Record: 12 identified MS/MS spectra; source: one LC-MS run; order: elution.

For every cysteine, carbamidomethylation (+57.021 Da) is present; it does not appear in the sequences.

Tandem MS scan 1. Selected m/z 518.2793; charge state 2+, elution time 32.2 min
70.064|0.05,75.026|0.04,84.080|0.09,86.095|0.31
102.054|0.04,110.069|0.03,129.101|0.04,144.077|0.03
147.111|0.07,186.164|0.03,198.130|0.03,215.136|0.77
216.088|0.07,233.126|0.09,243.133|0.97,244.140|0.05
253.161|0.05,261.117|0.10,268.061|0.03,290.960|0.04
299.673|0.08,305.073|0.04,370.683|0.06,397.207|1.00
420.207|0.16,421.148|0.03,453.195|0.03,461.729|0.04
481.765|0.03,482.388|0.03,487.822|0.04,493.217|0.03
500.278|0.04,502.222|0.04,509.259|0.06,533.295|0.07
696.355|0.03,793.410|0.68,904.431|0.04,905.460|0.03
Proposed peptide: LEPYLESGK
How sure: 90%
Share of listed intensity explained: 81% | Observed mass: 1034.544 Da
Peak annotations: [(70.06, "imm P"), (84.08, "imm K-17"), (86.10, "imm L/I"), (102.05, "imm E"), (129.10, "y1-18"), (147.11, "y1"), (215.14, "a2"), (243.13, "b2"), (397.21, "y7^2+"), (420.21, "y4"), (461.73, "y8^2+"), (509.26, "precursor-18^2+"), (533.30, "y5"), (696.36, "y6"), (793.41, "y7"), (904.43, "y8-18")]

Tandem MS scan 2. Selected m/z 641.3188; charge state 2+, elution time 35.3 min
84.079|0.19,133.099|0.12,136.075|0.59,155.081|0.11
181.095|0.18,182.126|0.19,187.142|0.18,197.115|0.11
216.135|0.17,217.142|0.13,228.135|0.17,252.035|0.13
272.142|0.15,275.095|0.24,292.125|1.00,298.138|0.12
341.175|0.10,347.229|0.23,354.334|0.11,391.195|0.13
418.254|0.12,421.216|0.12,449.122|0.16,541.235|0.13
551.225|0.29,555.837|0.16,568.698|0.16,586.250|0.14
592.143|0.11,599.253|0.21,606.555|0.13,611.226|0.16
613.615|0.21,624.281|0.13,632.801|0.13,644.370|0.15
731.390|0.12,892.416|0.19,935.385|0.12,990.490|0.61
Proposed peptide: YQVCSPEALSK
How sure: 90%
Share of listed intensity explained: 49% | Observed mass: 1280.623 Da
Peak annotations: [(136.08, "imm Y"), (216.14, "y2-18"), (228.14, "internal QV"), (292.13, "b2"), (298.14, "internal PEA"), (347.23, "y3"), (391.20, "b3"), (551.23, "b4"), (632.80, "precursor-17^2+"), (644.37, "y6"), (731.39, "y7"), (935.39, "b8"), (990.49, "y9")]

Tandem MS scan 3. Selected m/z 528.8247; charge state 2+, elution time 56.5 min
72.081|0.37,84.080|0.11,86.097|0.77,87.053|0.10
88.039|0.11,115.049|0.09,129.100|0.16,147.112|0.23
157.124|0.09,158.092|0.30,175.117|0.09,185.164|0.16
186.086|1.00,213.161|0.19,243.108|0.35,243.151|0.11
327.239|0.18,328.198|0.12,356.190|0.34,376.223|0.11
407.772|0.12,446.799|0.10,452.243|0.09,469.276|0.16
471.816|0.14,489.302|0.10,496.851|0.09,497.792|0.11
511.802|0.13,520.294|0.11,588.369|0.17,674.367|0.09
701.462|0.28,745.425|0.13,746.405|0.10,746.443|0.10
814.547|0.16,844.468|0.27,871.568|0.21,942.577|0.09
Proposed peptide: NAGLLVLTAGK
How sure: 99%
Share of listed intensity explained: 71% | Observed mass: 1055.635 Da
Peak annotations: [(72.08, "imm V"), (84.08, "imm K-17"), (86.10, "imm L/I"), (129.10, "y1-18"), (147.11, "y1"), (158.09, "a2"), (185.16, "internal LV-28"), (186.09, "b2"), (213.16, "internal LV"), (243.11, "b3"), (328.20, "a4"), (356.19, "b4"), (376.22, "y4"), (407.77, "y8^2+"), (452.24, "b5-17"), (469.28, "b5"), (489.30, "y5"), (588.37, "y6"), (701.46, "y7"), (814.55, "y8"), (871.57, "y9")]

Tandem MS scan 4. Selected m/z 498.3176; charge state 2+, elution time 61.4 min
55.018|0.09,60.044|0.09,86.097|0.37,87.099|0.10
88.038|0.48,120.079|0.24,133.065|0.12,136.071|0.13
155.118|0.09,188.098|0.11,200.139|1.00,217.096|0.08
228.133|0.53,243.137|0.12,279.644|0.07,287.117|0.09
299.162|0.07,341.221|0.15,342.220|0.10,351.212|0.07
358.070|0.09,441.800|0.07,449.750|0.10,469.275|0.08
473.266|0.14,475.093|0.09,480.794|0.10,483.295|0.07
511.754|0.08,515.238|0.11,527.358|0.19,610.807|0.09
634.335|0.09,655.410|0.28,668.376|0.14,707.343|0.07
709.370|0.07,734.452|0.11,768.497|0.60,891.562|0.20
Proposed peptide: NLLQGPLLK
How sure: 90%
Share of listed intensity explained: 46% | Observed mass: 994.621 Da
Peak annotations: [(86.10, "imm L/I"), (200.14, "a2"), (228.13, "b2"), (341.22, "b3"), (469.28, "b4"), (527.36, "y5"), (655.41, "y6"), (768.50, "y7")]

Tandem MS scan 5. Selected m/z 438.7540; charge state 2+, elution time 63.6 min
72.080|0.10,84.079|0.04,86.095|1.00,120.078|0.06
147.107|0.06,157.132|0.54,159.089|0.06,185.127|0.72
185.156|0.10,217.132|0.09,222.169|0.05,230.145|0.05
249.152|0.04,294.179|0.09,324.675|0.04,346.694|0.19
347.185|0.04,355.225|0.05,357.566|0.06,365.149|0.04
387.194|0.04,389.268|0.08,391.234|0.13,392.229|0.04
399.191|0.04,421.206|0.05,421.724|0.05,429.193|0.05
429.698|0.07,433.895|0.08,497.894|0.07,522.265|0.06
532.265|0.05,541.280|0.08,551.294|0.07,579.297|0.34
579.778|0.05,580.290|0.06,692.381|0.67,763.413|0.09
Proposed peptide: LAIGMPFK
How sure: 99%
Share of listed intensity explained: 70% | Observed mass: 875.493 Da
Peak annotations: [(86.10, "imm L/I"), (120.08, "imm F"), (157.13, "a2"), (185.13, "b2"), (294.18, "y2"), (346.69, "y6^2+"), (391.23, "y3"), (522.27, "y4"), (579.30, "y5"), (692.38, "y6"), (763.41, "y7")]

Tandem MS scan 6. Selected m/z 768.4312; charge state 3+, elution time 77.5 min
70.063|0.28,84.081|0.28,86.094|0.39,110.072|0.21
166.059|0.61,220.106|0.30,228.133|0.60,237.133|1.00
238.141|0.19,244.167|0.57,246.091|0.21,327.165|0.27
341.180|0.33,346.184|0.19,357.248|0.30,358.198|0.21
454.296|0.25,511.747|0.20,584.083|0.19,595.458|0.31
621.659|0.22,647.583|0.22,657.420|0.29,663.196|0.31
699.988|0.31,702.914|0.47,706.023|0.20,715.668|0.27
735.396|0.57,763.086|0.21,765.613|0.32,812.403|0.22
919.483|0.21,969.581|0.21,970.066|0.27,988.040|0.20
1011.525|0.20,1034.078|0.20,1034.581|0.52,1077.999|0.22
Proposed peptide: VHELNANPDVHGILVQLPLPK
How sure: 90%
Share of listed intensity explained: 32% | Observed mass: 2302.272 Da
Peak annotations: [(70.06, "imm P"), (84.08, "imm K-17"), (86.09, "imm L/I"), (110.07, "imm H"), (237.13, "b2"), (244.17, "y2"), (357.25, "y3"), (454.30, "y4"), (657.42, "y12^2+"), (969.58, "y18^2+"), (1034.08, "y19^2+")]

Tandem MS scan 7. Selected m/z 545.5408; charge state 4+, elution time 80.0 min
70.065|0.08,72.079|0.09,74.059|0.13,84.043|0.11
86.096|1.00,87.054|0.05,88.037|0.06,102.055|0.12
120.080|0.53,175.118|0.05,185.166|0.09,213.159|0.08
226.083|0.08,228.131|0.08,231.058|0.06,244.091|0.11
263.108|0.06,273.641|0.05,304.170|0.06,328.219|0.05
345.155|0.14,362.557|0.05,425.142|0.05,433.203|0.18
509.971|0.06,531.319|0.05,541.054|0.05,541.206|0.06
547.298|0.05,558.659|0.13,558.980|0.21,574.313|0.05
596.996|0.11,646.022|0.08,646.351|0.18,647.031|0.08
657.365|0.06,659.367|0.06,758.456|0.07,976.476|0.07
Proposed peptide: ENFDFRPGMITINLDLKR
How sure: 90%
Share of listed intensity explained: 65% | Observed mass: 2178.134 Da
Peak annotations: [(70.07, "imm P"), (74.06, "imm T"), (84.04, "imm E-18"), (86.10, "imm L/I"), (87.05, "imm N"), (102.06, "a1"), (120.08, "imm F"), (175.12, "y1"), (226.08, "b2-18"), (228.13, "internal IN"), (244.09, "b2"), (328.22, "internal ITI"), (362.56, "y9^3+"), (531.32, "y4"), (558.66, "y14^3+"), (597.00, "y15^3+"), (646.02, "y16^3+"), (646.35, "y16^3+ isotope"), (758.46, "y6")]

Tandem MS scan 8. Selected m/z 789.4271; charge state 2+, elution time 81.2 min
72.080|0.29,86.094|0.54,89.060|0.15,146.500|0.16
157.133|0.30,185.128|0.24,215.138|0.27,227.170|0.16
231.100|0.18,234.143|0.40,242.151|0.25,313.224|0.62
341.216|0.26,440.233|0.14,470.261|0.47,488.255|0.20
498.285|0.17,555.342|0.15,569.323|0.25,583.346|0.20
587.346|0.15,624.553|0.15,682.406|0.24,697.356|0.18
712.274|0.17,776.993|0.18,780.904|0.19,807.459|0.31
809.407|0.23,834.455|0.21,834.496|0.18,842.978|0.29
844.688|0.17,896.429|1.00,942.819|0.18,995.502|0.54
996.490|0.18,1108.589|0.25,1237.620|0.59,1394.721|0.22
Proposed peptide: AIGVELVSFDEALSK
How sure: 99%
Share of listed intensity explained: 62% | Observed mass: 1576.840 Da
Peak annotations: [(72.08, "imm V"), (86.09, "imm L/I"), (157.13, "a2"), (185.13, "b2"), (234.14, "y2"), (242.15, "b3"), (313.22, "a4"), (341.22, "b4"), (470.26, "b5"), (583.35, "b6"), (682.41, "b7"), (697.36, "y13^2+"), (780.90, "precursor-17^2+"), (809.41, "y7"), (896.43, "y8"), (995.50, "y9"), (1108.59, "y10"), (1237.62, "y11")]

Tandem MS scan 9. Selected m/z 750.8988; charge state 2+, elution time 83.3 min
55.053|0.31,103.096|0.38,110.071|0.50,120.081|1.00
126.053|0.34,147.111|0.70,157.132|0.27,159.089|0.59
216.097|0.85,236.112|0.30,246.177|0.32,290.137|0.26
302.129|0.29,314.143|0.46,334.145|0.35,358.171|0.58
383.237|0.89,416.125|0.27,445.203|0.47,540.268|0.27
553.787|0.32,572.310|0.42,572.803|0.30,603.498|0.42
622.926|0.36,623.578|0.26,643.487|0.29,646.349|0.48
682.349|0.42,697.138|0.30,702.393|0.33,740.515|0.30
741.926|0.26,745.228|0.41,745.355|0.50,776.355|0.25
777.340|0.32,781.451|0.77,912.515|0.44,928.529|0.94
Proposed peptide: [Gln->pyro-Glu]-QVFSQFGELVHVK
How sure: 99%
Share of listed intensity explained: 39% | Observed mass: 1499.783 Da
Peak annotations: [(110.07, "imm H"), (120.08, "imm F"), (147.11, "y1"), (246.18, "y2"), (358.17, "b3"), (383.24, "y3"), (445.20, "b4"), (572.31, "y10^2+"), (777.34, "b7"), (781.45, "y7"), (928.53, "y8")]

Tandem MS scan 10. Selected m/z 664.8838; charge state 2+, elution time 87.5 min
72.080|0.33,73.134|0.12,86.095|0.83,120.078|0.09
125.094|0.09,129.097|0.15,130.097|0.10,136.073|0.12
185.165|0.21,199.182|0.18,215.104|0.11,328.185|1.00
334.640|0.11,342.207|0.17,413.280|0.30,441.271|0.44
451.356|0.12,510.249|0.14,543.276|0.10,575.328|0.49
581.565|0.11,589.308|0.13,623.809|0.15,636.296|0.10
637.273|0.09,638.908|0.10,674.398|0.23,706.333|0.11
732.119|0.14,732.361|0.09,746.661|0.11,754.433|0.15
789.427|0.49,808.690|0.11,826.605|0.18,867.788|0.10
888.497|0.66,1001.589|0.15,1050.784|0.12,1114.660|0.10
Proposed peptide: VDLIVDVPVFGR
How sure: 99%
Share of listed intensity explained: 59% | Observed mass: 1327.753 Da
Peak annotations: [(72.08, "imm V"), (86.10, "imm L/I"), (120.08, "imm F"), (215.10, "b2"), (328.19, "b3"), (441.27, "b4"), (575.33, "y5"), (674.40, "y6"), (754.43, "b7"), (789.43, "y7"), (888.50, "y8"), (1001.59, "y9"), (1114.66, "y10")]

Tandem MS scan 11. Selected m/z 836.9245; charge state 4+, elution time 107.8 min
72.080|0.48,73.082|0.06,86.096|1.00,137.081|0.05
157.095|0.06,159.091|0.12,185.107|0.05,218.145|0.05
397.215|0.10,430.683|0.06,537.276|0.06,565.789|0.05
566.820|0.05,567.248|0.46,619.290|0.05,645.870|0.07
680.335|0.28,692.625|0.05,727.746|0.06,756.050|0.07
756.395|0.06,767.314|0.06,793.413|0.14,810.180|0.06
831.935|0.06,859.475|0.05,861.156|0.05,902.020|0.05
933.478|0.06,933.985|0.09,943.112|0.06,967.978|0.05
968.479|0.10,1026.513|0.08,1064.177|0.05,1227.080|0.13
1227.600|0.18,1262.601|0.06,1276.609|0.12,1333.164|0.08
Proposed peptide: VGSYVHLCTLYWWLRPFGCGVILGGYDR
How sure: 90%
Share of listed intensity explained: 73% | Observed mass: 3343.669 Da
Peak annotations: [(72.08, "imm V"), (86.10, "imm L/I"), (157.10, "b2"), (159.09, "imm W"), (397.22, "y7^2+"), (565.79, "b10^2+"), (567.25, "y5"), (680.34, "y6"), (756.40, "b7"), (793.41, "y7"), (831.94, "y15-17^2+"), (933.48, "y16^2+"), (933.99, "y16^2+ isotope"), (967.98, "b15^2+"), (968.48, "b15^2+ isotope"), (1026.51, "y17^2+"), (1227.08, "b20^2+"), (1276.61, "b21^2+"), (1333.16, "b22^2+")]

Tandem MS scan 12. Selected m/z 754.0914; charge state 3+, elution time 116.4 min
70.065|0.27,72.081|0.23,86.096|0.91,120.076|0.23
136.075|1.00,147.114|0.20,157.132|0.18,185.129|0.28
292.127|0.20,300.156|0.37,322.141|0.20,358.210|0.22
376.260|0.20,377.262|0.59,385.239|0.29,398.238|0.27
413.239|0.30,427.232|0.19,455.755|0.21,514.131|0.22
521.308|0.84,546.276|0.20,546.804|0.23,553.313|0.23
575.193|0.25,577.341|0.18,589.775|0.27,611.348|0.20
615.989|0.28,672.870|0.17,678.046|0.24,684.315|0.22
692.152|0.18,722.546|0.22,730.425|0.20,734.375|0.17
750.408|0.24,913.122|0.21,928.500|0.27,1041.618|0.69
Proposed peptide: IADLPFLSAYQPTIIDLIEK
How sure: 90%
Share of listed intensity explained: 51% | Observed mass: 2259.252 Da
Peak annotations: [(70.07, "imm P"), (86.10, "imm L/I"), (136.08, "imm Y"), (147.11, "y1"), (157.13, "a2"), (185.13, "b2"), (292.13, "internal YQ"), (300.16, "b3"), (322.14, "internal SAY"), (358.21, "internal LPF"), (413.24, "b4"), (521.31, "y9^2+"), (730.43, "y6"), (928.50, "b9"), (1041.62, "y9")]

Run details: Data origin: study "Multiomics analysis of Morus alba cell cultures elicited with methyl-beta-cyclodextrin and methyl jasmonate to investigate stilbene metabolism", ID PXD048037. The material is from Morus alba. Morus alba cell suspension cultures were elicited with methyl-beta-cyclodextrin plus methyl jasmonate to study stilbene biosynthesis. Elicited and control cultures were sampled over a time course, and label-free proteomics was run at 24, 48 and 72 hours alongside RNA-seq used to reannotate the genome. Conditions of this sample: material: suspension culture cells; extract: total protein, phenol extraction, tryptic digest; treatment: control (unelicited); time: 24 h. The digest was prepared with trypsin. Peptides were fragmented with CID and the spectra were recorded on 6550 iFunnel Q-TOF LC/MS.